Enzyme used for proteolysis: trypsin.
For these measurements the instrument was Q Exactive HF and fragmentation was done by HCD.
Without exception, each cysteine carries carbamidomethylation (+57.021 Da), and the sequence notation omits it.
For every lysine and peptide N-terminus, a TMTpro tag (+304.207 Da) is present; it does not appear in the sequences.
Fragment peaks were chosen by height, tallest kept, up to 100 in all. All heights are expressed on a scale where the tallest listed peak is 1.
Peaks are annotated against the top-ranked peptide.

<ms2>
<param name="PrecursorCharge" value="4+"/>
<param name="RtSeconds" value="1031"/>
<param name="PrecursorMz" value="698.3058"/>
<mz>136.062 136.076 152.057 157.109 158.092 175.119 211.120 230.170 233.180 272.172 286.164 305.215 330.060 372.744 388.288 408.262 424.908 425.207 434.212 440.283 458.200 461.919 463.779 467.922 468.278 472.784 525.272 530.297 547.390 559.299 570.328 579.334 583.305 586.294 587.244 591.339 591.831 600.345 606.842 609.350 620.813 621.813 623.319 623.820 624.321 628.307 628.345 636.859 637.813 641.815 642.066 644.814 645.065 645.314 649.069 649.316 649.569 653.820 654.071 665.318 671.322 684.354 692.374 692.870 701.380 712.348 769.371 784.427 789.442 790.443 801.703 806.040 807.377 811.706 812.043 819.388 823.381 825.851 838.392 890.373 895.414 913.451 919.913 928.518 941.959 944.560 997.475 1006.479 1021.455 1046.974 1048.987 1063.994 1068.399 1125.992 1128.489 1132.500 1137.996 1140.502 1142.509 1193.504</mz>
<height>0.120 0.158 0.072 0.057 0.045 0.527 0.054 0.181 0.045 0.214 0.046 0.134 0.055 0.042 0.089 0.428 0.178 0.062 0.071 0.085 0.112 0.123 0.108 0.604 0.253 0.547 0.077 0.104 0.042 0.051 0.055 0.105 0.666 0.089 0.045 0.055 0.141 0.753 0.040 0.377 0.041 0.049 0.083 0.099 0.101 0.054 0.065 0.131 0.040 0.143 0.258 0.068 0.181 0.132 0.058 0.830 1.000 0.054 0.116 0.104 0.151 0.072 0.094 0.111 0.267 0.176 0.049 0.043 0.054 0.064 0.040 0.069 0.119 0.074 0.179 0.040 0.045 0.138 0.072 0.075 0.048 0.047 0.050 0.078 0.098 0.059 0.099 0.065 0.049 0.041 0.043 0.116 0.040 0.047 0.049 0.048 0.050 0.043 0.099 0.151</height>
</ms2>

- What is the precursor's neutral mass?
  It is 2789.194 Da, since (m/z − 1.00728) × 4 gives that value.

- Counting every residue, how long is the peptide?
  19 residues long.

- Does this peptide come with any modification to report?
  Yes (phosphorylation on S5 and phosphorylation on S8).

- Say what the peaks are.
  imm. Y (136.08) | y1-18 (157.11) | y1-17 (158.09) | y1 (175.12) | intact tag (305.22) | y3^2 (372.74) | y4^2 (408.26) | y8^3 (424.91) | a1 (440.28) | int(DEGR) (458.20) | y5-18^2 (463.78) | y9^3 (467.92) | b1 (468.28) | y5^2 (472.78) | y11^3 (525.27) | y6^2 (530.30) | b2 (583.31) | y8-17^2 (628.35) | y8^2 (636.86) | a3 (684.35) | y9-18^2 (692.37) | y9-17^2 (692.87) | y9^2 (701.38) | b3 (712.35) | b4 (769.37) | b5-98 (838.39) | b6-98 (895.41) | y5 (944.56)

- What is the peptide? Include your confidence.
  1) YDEGS(ph)GGS(ph)GDEGRDEAHKR [0.99]

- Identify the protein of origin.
  ATP-dependent DNA helicase Q5 (Recql5, Q8VID5), residues 485 to 503.